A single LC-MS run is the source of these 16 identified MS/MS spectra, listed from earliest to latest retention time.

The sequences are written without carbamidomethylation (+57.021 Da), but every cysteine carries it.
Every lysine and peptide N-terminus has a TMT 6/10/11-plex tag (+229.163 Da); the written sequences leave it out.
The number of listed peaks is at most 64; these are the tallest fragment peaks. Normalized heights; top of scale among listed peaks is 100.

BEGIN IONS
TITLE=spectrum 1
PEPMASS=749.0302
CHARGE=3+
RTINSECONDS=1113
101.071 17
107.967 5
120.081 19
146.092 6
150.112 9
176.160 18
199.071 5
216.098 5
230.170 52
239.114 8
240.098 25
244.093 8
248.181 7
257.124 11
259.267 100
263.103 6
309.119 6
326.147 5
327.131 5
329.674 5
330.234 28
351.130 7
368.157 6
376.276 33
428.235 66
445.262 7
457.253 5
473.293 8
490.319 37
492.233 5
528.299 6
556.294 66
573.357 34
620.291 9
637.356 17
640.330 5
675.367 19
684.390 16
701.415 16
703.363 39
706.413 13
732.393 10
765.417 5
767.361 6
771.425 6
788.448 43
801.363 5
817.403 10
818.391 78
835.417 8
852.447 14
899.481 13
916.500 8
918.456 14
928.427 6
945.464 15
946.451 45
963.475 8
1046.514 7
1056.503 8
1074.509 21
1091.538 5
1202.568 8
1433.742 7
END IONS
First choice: M(+15.99)DQFNQQQQSQM(+15.99)NK
How sure: 99%
Assigned peaks: 376.276 [y1 +K] | 490.319 [y2 +N] | 637.356 [y3 +M(+15.99)] | 765.417 [y4 +Q] | 852.447 [y5 +S] | 492.233 [b2 +M(+15.99)D] | 620.291 [b3 +Q] | 767.361 [b4 +F] | 473.293 [y2-NH3] | 573.357 [y3-CH4SO] | 701.415 [y4-CH4SO] | 788.448 [y5-CH4SO] | 835.417 [y5-NH3] | 963.475 [y6-NH3] | 1091.538 [y7-NH3] | 428.235 [b2-CH4SO] | 556.294 [b3-CH4SO] | 703.363 [b4-CH4SO] | 817.403 [b5-CH4SO] | 945.464 [b6-CH4SO] | 101.071 [immonium Q] | 120.081 [immonium F] | 230.170 [whole tag]

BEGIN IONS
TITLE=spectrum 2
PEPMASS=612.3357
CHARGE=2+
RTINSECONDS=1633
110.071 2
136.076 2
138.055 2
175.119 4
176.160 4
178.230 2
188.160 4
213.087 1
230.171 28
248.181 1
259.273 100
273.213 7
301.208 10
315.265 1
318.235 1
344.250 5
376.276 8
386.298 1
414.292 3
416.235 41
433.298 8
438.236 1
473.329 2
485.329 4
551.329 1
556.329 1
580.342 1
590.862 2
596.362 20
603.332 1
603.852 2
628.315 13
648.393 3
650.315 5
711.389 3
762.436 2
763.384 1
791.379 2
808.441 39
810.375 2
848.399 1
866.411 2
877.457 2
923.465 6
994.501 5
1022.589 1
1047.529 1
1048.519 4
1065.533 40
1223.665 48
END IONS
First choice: ADPDYGK
How sure: 90%
Assigned peaks: 376.276 [y1 +K] | 433.298 [y2 +G] | 596.362 [y3 +Y] | 711.389 [y4 +D] | 808.441 [y5 +P] | 923.465 [y6 +D] | 301.208 [b1 +A] | 416.235 [b2 +D] | 628.315 [b4 +PD] | 791.379 [b5 +Y] | 848.399 [b6 +G] | 273.213 [a1] | 763.384 [a5] | 603.332 [prec-H2O²⁺] | 1223.665 [prec] | 136.076 [immonium Y] | 230.171 [whole tag]

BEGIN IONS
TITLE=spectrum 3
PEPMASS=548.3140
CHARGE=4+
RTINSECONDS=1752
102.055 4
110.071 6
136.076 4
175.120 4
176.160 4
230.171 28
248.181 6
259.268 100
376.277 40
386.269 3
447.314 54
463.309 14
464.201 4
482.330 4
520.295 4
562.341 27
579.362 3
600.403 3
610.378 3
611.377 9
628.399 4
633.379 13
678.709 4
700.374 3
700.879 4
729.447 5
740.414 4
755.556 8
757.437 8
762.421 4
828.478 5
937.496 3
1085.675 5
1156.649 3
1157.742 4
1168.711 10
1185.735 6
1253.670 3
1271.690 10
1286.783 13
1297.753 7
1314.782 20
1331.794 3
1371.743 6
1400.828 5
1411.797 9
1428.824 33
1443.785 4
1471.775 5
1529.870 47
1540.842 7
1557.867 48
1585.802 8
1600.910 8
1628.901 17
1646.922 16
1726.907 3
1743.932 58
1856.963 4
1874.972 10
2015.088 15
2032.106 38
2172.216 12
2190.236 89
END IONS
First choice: RLEEAKENEADAK
How sure: 99%
Assigned peaks: 376.277 [y1 +K] | 447.314 [y2 +A] | 562.341 [y3 +D] | 633.379 [y4 +A] | 762.421 [y5 +E] | 386.269 [b1 +R] | 628.399 [b3 +LE] | 757.437 [b4 +E] | 828.478 [b5 +A] | 1185.735 [b6 +K] | 1314.782 [b7 +E] | 1428.824 [b8 +N] | 1557.867 [b9 +E] | 1628.901 [b10 +A] | 1743.932 [b11 +D] | 482.330 [b2-NH3] | 611.377 [b3-NH3] | 740.414 [b4-NH3] | 1168.711 [b6-NH3] | 1297.753 [b7-NH3] | 1411.797 [b8-NH3] | 1540.842 [b9-NH3] | 1726.907 [b11-NH3] | 600.403 [a3] | 729.447 [a4] | 1157.742 [a6] | 1286.783 [a7] | 1400.828 [a8] | 1529.870 [a9] | 1600.910 [a10] | 2190.236 [prec] | 102.055 [immonium E] | 230.171 [whole tag]

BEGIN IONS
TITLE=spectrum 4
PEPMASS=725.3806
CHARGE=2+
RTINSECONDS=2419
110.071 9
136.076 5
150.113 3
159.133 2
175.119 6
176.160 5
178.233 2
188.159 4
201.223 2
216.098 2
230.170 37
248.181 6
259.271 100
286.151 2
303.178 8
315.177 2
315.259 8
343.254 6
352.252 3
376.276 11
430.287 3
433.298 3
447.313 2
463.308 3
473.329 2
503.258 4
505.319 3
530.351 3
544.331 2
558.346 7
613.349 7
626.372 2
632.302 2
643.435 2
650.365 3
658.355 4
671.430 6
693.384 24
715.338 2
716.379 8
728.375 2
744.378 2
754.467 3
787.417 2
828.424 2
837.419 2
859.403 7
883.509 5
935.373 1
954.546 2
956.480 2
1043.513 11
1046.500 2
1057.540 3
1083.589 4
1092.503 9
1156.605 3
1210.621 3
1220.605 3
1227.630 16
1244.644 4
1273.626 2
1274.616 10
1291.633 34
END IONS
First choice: ISQLM(+15.99)EAEQR
How sure: 90%
Assigned peaks: 175.119 [y1 +R] | 303.178 [y2 +Q] | 503.258 [y4 +AE] | 632.302 [y5 +E] | 343.254 [b1 +I] | 430.287 [b2 +S] | 558.346 [b3 +Q] | 671.430 [b4 +L] | 286.151 [y2-NH3] | 715.338 [y6-CH4SO] | 828.424 [y7-CH4SO] | 956.480 [y8-CH4SO] | 1043.513 [y9-CH4SO] | 754.467 [b5-CH4SO] | 883.509 [b6-CH4SO] | 954.546 [b7-CH4SO] | 1083.589 [b8-CH4SO] | 315.259 [a1] | 530.351 [a3] | 643.435 [a4] | 693.384 [prec-CH4SO²⁺] | 716.379 [prec-H2O²⁺] | 230.170 [whole tag]

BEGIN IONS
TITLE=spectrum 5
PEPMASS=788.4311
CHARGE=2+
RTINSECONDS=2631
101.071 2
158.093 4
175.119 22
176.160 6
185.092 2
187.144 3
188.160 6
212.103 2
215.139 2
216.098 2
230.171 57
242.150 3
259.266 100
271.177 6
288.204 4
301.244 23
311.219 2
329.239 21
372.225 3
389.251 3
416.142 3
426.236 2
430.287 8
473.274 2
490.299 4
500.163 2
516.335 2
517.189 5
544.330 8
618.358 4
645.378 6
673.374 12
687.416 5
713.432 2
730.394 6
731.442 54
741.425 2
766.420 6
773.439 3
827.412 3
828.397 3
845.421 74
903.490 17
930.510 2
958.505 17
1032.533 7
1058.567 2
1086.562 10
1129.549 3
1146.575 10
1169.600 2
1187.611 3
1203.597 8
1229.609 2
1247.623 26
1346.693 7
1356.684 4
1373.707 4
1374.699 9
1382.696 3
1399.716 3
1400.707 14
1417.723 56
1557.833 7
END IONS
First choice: VTNEGDIQTTLR
How sure: 99%
Assigned peaks: 175.119 [y1 +R] | 288.204 [y2 +L] | 389.251 [y3 +T] | 490.299 [y4 +T] | 618.358 [y5 +Q] | 731.442 [y6 +I] | 903.490 [y8 +GD] | 1032.533 [y9 +E] | 1146.575 [y10 +N] | 1247.623 [y11 +T] | 329.239 [b1 +V] | 430.287 [b2 +T] | 544.330 [b3 +N] | 673.374 [b4 +E] | 730.394 [b5 +G] | 845.421 [b6 +D] | 958.505 [b7 +I] | 1086.562 [b8 +Q] | 1187.611 [b9 +T] | 158.093 [y1-NH3] | 271.177 [y2-NH3] | 372.225 [y3-NH3] | 473.274 [y4-NH3] | 713.432 [y6-H2O] | 1129.549 [y10-NH3] | 1229.609 [y11-H2O] | 827.412 [b6-H2O] | 828.397 [b6-NH3] | 1169.600 [b9-H2O] | 301.244 [a1] | 516.335 [a3] | 645.378 [a4] | 930.510 [a7] | 1058.567 [a8] | 187.144 [TL-CO internal] | 215.139 [TL internal] | 216.098 [TN internal] | 242.150 [IQ internal] | 416.142 [NEGD internal] | 101.071 [immonium Q] | 230.171 [whole tag]

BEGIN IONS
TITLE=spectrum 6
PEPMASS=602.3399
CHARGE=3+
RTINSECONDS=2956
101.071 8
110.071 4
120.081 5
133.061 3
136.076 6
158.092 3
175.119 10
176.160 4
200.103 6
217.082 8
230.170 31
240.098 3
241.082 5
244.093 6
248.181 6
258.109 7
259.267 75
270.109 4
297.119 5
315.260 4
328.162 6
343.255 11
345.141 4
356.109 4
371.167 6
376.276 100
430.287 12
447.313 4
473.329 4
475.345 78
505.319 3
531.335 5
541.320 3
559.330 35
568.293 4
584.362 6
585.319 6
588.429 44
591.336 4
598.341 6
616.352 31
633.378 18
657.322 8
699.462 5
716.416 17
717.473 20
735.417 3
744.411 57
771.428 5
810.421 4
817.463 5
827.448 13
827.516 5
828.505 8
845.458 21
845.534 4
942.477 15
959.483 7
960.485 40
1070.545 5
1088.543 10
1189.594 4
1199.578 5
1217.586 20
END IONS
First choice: LSEGQTDQELVK
How sure: 99%
Assigned peaks: 376.276 [y1 +K] | 475.345 [y2 +V] | 588.429 [y3 +L] | 717.473 [y4 +E] | 845.534 [y5 +Q] | 343.255 [b1 +L] | 430.287 [b2 +S] | 559.330 [b3 +E] | 616.352 [b4 +G] | 744.411 [b5 +Q] | 845.458 [b6 +T] | 960.485 [b7 +D] | 1088.543 [b8 +Q] | 1217.586 [b9 +E] | 699.462 [y4-H2O] | 827.516 [y5-H2O] | 828.505 [y5-NH3] | 541.320 [b3-H2O] | 598.341 [b4-H2O] | 827.448 [b6-H2O] | 942.477 [b7-H2O] | 1199.578 [b9-H2O] | 315.260 [a1] | 531.335 [a3] | 716.416 [a5] | 817.463 [a6] | 1189.594 [a9] | 217.082 [SE internal] | 240.098 [QE-H2O internal] | 244.093 [DQ internal] | 258.109 [QE internal] | 345.141 [QTD internal] | 101.071 [immonium Q] | 230.170 [whole tag]

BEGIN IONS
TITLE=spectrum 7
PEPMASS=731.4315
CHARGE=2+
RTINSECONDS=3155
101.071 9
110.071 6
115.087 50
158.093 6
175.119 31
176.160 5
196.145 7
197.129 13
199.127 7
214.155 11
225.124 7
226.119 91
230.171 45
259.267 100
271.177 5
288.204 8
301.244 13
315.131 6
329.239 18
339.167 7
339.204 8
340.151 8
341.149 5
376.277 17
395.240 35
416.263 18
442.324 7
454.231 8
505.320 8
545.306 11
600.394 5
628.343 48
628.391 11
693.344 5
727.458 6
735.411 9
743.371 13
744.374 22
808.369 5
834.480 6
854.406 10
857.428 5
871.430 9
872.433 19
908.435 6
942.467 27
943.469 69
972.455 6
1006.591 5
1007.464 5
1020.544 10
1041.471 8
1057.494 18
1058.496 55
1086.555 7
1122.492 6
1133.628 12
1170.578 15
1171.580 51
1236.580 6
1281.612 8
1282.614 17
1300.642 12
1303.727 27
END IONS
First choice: VLGEVTEEK
How sure: 90%
Assigned peaks: 376.277 [y1 +K] | 505.320 [y2 +E] | 735.411 [y4 +TE] | 834.480 [y5 +V] | 1020.544 [y7 +GE] | 1133.628 [y8 +L] | 329.239 [b1 +V] | 442.324 [b2 +L] | 628.391 [b4 +GE] | 727.458 [b5 +V] | 301.244 [a1] | 600.394 [a4] | 230.171 [whole tag]

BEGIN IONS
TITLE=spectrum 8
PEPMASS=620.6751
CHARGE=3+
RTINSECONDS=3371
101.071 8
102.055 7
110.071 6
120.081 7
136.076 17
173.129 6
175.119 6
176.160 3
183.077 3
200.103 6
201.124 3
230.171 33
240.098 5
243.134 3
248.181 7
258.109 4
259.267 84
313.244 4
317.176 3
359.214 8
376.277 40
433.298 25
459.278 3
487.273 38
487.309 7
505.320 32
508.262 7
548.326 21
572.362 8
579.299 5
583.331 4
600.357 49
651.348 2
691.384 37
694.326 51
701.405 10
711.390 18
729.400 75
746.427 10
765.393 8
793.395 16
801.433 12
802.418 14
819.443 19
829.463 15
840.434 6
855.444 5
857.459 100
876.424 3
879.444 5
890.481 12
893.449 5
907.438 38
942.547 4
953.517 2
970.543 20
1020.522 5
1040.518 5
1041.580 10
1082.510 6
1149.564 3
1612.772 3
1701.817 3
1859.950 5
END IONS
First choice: EQLEQLAQADEK
How sure: 99%
Assigned peaks: 376.277 [y1 +K] | 505.320 [y2 +E] | 691.384 [y4 +AD] | 819.443 [y5 +Q] | 890.481 [y6 +A] | 359.214 [b1 +E] | 487.273 [b2 +Q] | 600.357 [b3 +L] | 729.400 [b4 +E] | 857.459 [b5 +Q] | 970.543 [b6 +L] | 1041.580 [b7 +A] | 487.309 [y2-H2O] | 801.433 [y5-H2O] | 802.418 [y5-NH3] | 583.331 [b3-NH3] | 711.390 [b4-H2O] | 840.434 [b5-NH3] | 953.517 [b6-NH3] | 459.278 [a2] | 572.362 [a3] | 701.405 [a4] | 829.463 [a5] | 942.547 [a6] | 200.103 [AQ internal] | 240.098 [EQ-H2O internal] | 243.134 [LE internal] | 258.109 [EQ internal] | 101.071 [immonium Q] | 102.055 [immonium E] | 230.171 [whole tag]

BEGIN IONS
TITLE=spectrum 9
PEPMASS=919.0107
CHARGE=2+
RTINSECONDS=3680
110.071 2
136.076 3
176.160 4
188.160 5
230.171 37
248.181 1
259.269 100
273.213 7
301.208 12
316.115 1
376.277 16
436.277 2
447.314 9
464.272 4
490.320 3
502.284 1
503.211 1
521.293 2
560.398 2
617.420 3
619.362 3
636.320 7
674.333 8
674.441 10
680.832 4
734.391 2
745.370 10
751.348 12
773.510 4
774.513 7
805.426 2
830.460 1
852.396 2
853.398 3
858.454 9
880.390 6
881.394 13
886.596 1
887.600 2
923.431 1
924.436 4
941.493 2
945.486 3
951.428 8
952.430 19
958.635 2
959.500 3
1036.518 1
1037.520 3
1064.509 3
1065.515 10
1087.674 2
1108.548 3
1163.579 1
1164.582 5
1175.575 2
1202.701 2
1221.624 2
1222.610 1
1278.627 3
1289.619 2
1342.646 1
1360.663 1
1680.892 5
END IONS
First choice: AYGDDEAIVGGIAK
How sure: 99%
Assigned peaks: 376.277 [y1 +K] | 447.314 [y2 +A] | 560.398 [y3 +I] | 617.420 [y4 +G] | 674.441 [y5 +G] | 773.510 [y6 +V] | 886.596 [y7 +I] | 301.208 [b1 +A] | 464.272 [b2 +Y] | 521.293 [b3 +G] | 636.320 [b4 +D] | 751.348 [b5 +D] | 880.390 [b6 +E] | 951.428 [b7 +A] | 1064.509 [b8 +I] | 1163.579 [b9 +V] | 273.213 [a1] | 436.277 [a2] | 852.396 [a6] | 923.431 [a7] | 1036.518 [a8] | 316.115 [DEA internal] | 136.076 [immonium Y] | 230.171 [whole tag]

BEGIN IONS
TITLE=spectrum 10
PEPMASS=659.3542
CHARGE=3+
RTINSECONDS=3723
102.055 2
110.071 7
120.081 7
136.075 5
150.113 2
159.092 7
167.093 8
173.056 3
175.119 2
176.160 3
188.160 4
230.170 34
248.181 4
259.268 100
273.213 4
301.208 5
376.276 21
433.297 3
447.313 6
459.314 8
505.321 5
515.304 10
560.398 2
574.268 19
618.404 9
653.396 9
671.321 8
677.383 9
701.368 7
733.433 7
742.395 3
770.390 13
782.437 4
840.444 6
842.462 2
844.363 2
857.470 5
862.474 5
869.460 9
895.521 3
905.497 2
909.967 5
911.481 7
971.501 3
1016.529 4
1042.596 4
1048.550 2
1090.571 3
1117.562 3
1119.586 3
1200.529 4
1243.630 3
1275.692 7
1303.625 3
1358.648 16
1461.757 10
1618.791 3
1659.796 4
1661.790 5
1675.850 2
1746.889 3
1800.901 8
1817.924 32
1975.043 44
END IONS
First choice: AVDADRAWEDLEK
How sure: 99%
Assigned peaks: 376.276 [y1 +K] | 505.321 [y2 +E] | 618.404 [y3 +L] | 733.433 [y4 +D] | 862.474 [y5 +E] | 1048.550 [y6 +W] | 1119.586 [y7 +A] | 1275.692 [y8 +R] | 1461.757 [y10 +AD] | 1675.850 [y12 +VD] | 301.208 [b1 +A] | 515.304 [b3 +VD] | 701.368 [b5 +AD] | 857.470 [b6 +R] | 1243.630 [b9 +AWE] | 1358.648 [b10 +D] | 840.444 [b6-NH3] | 911.481 [b7-NH3] | 671.321 [b10-NH3²⁺] | 273.213 [a1] | 102.055 [immonium E] | 159.092 [immonium W] | 230.170 [whole tag]

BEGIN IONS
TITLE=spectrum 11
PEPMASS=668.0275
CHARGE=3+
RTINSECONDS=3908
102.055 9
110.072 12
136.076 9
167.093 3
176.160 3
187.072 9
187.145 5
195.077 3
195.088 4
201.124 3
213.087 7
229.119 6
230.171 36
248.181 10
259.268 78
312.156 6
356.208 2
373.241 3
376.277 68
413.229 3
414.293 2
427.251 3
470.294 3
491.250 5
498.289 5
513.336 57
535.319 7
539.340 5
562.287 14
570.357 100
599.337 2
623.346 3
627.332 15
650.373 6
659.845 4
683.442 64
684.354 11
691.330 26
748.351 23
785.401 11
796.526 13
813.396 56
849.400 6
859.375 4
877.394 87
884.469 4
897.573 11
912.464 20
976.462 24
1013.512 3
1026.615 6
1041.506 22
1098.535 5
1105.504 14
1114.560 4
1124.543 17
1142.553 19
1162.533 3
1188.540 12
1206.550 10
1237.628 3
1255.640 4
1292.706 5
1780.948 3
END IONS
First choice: M(+15.99)NAEGEVETILGHK
How sure: 99%
Assigned peaks: 376.277 [y1 +K] | 513.336 [y2 +H] | 570.357 [y3 +G] | 683.442 [y4 +L] | 796.526 [y5 +I] | 897.573 [y6 +T] | 1026.615 [y7 +E] | 491.250 [b2 +M(+15.99)N] | 562.287 [b3 +A] | 691.330 [b4 +E] | 748.351 [b5 +G] | 877.394 [b6 +E] | 976.462 [b7 +V] | 1105.504 [b8 +E] | 1206.550 [b9 +T] | 427.251 [b2-CH4SO] | 498.289 [b3-CH4SO] | 627.332 [b4-CH4SO] | 684.354 [b5-CH4SO] | 813.396 [b6-CH4SO] | 859.375 [b6-H2O] | 912.464 [b7-CH4SO] | 1041.506 [b8-CH4SO] | 1142.553 [b9-CH4SO] | 1188.540 [b9-H2O] | 1255.640 [b10-CH4SO] | 849.400 [a6] | 167.093 [GH-CO internal] | 187.072 [EG internal] | 195.088 [GH internal] | 201.124 [EV-CO internal] | 229.119 [EV internal] | 102.055 [immonium E] | 110.072 [immonium H] | 230.171 [whole tag]

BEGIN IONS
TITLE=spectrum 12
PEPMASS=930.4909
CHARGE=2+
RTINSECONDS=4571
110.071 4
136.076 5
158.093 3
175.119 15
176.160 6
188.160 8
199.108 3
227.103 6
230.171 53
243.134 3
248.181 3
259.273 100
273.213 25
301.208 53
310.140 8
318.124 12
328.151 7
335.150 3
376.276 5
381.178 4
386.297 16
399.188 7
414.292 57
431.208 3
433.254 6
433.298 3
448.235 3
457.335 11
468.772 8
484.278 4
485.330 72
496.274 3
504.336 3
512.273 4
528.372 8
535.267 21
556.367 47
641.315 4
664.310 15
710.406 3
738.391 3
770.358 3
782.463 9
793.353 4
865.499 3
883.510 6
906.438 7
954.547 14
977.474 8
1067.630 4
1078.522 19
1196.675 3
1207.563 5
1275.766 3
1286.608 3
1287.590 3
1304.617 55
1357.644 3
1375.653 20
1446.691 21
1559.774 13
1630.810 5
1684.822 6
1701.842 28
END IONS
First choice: ALAAPETALEESLCR
How sure: 99%
Assigned peaks: 175.119 [y1 +R] | 335.150 [y2 +C] | 448.235 [y3 +L] | 535.267 [y4 +S] | 664.310 [y5 +E] | 793.353 [y6 +E] | 906.438 [y7 +L] | 977.474 [y8 +A] | 1078.522 [y9 +T] | 1207.563 [y10 +E] | 1304.617 [y11 +P] | 1375.653 [y12 +A] | 1446.691 [y13 +A] | 1559.774 [y14 +L] | 301.208 [b1 +A] | 414.292 [b2 +L] | 485.330 [b3 +A] | 556.367 [b4 +A] | 782.463 [b6 +PE] | 883.510 [b7 +T] | 954.547 [b8 +A] | 1067.630 [b9 +L] | 1196.675 [b10 +E] | 158.093 [y1-NH3] | 318.124 [y2-NH3] | 431.208 [y3-NH3] | 1286.608 [y11-H2O] | 1287.590 [y11-NH3] | 1357.644 [y12-H2O] | 865.499 [b7-H2O] | 273.213 [a1] | 386.297 [a2] | 457.335 [a3] | 528.372 [a4] | 199.108 [PE-CO internal] | 227.103 [PE internal] | 243.134 [LE internal] | 310.140 [PET-H2O internal] | 328.151 [PET internal] | 399.188 [APET internal] | 512.273 [PETAL internal] | 641.315 [PETALE internal] | 230.171 [whole tag]

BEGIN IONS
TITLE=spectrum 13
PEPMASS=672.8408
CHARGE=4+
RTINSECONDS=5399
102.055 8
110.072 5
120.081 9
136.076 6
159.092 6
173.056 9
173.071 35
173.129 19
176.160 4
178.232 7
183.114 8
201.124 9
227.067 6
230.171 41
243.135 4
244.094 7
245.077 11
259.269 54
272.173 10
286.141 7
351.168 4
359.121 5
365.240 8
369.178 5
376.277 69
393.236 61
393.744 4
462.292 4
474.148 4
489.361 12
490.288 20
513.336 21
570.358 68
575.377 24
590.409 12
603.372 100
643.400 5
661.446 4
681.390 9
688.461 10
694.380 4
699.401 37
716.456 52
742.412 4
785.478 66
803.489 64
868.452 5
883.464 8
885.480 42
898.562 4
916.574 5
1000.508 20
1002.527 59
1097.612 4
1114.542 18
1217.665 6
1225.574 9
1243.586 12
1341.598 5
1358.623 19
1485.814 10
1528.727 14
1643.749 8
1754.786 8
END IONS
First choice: YPIISIEDGLDENDWEGHK
How sure: 90%
Assigned peaks: 376.277 [y1 +K] | 513.336 [y2 +H] | 570.358 [y3 +G] | 699.401 [y4 +E] | 885.480 [y5 +W] | 1000.508 [y6 +D] | 1114.542 [y7 +N] | 1243.586 [y8 +E] | 1358.623 [y9 +D] | 1528.727 [y11 +GL] | 1643.749 [y12 +D] | 393.236 [b1 +Y] | 490.288 [b2 +P] | 603.372 [b3 +I] | 716.456 [b4 +I] | 803.489 [b5 +S] | 916.574 [b6 +I] | 1217.665 [b9 +EDG] | 681.390 [y4-H2O] | 868.452 [y5-NH3] | 1225.574 [y8-H2O] | 1341.598 [y9-NH3] | 1754.786 [y13-H2O] | 785.478 [b5-H2O] | 898.562 [b6-H2O] | 365.240 [a1] | 462.292 [a2] | 575.377 [a3] | 688.461 [a4] | 173.056 [DG internal] | 173.129 [IS-CO internal] | 183.114 [IS-H2O internal] | 201.124 [IS internal] | 227.067 [ED-H2O internal] | 243.135 [IE internal] | 244.094 [EN internal] | 245.077 [ED internal] | 286.141 [DGL internal] | 359.121 [DEN internal] | 474.148 [DEND internal] | 102.055 [immonium E] | 110.072 [immonium H] | 136.076 [immonium Y] | 159.092 [immonium W] | 230.171 [whole tag]

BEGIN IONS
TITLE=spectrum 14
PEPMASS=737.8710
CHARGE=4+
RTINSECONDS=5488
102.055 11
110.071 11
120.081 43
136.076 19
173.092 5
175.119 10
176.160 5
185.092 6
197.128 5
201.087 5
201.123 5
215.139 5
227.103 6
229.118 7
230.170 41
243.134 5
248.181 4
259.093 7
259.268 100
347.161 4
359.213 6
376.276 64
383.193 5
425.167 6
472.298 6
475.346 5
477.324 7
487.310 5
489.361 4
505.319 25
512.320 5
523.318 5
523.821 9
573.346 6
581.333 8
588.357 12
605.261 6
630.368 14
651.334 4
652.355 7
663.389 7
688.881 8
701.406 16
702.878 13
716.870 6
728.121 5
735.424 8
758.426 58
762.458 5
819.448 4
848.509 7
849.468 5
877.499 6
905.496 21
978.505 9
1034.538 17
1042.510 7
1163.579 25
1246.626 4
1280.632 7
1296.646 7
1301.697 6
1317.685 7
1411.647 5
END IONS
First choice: ELTGAGFEELTTAEEVENFM(+15.99)EK
How sure: 99%
Assigned peaks: 376.276 [y1 +K] | 505.319 [y2 +E] | 652.355 [y3 +M(+15.99)] | 1042.510 [y6 +ENF] | 359.213 [b1 +E] | 472.298 [b2 +L] | 573.346 [b3 +T] | 630.368 [b4 +G] | 701.406 [b5 +A] | 758.426 [b6 +G] | 905.496 [b7 +F] | 1034.538 [b8 +E] | 1163.579 [b9 +E] | 487.310 [y2-H2O] | 588.357 [y3-CH4SO] | 735.424 [y4-CH4SO] | 849.468 [y5-CH4SO] | 877.499 [a7] | 173.092 [TA internal] | 197.128 [LT-H2O internal] | 201.087 [AE internal] | 201.123 [EV-CO internal] | 215.139 [LT internal] | 229.118 [EV internal] | 243.134 [EL internal] | 259.093 [EE internal] | 102.055 [immonium E] | 120.081 [immonium F] | 230.170 [whole tag]

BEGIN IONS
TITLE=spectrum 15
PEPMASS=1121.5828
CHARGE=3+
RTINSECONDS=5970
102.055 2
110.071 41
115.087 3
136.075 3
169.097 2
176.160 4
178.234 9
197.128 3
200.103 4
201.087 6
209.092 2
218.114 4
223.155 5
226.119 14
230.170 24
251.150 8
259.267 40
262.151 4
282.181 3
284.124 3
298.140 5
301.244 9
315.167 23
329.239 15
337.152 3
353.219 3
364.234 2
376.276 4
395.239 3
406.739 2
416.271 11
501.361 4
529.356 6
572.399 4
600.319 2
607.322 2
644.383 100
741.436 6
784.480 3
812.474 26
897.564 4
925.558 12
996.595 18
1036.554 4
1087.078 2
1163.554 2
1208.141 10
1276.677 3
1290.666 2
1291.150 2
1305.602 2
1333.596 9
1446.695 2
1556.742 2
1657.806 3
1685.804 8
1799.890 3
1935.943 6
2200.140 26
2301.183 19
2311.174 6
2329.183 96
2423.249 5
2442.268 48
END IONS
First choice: VSLDPALAPGEYRELTEEELHLLNEPQA
How sure: 90%
Assigned peaks: 218.114 [y2 +QA] | 315.167 [y3 +P] | 329.239 [b1 +V] | 416.271 [b2 +S] | 529.356 [b3 +L] | 644.383 [b4 +D] | 741.436 [b5 +P] | 812.474 [b6 +A] | 925.558 [b7 +L] | 996.595 [b8 +A] | 2200.140 [b18] | 2329.183 [b19 +E] | 2442.268 [b20 +L] | 200.103 [y2-H2O] | 201.087 [y2-NH3] | 298.140 [y3-NH3] | 2311.174 [b19-H2O] | 301.244 [a1] | 501.361 [a3] | 784.480 [a6] | 897.564 [a7] | 2301.183 [a19] | 169.097 [PA internal] | 223.155 [LH-CO internal] | 226.119 [PQ internal] | 251.150 [LH internal] | 282.181 [PAL internal] | 284.124 [DPA internal] | 353.219 [PALA internal] | 364.234 [LHL internal] | 102.055 [immonium E] | 110.071 [immonium H] | 136.075 [immonium Y] | 230.170 [whole tag]

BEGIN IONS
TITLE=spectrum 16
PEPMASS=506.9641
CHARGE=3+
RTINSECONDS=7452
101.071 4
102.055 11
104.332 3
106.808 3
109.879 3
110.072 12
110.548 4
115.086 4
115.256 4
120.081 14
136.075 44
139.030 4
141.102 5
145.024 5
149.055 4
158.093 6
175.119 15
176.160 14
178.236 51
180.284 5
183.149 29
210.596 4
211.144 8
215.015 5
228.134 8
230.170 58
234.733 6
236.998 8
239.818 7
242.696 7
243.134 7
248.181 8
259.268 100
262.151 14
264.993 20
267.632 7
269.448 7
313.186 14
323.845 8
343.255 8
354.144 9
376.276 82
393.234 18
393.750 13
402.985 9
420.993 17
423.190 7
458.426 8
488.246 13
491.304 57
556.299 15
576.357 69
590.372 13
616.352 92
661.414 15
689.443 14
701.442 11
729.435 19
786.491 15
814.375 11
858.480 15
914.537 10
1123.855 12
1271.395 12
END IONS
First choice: IGTDIEAVDK
How sure: 99%
Assigned peaks: 376.276 [y1 +K] | 491.304 [y2 +D] | 590.372 [y3 +V] | 661.414 [y4 +A] | 343.255 [b1 +I] | 616.352 [b4 +GTD] | 729.435 [b5 +I] | 858.480 [b6 +E] | 701.442 [a5] | 102.055 [immonium E] | 230.170 [whole tag]

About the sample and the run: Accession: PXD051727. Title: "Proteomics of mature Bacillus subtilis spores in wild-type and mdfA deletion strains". The sample originates from Bacillus subtilis PY79. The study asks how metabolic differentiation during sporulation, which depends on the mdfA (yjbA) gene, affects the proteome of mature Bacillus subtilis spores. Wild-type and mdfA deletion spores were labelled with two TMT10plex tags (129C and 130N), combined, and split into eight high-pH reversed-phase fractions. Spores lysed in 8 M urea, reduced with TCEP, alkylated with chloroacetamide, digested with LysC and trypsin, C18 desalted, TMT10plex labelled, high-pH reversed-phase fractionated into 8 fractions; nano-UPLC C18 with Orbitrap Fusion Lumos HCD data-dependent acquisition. Sample details: strain: PY79; material: mature spores; extract: high pH reversed-phase peptide fraction; fraction: 2. Cleavage enzyme: trypsin.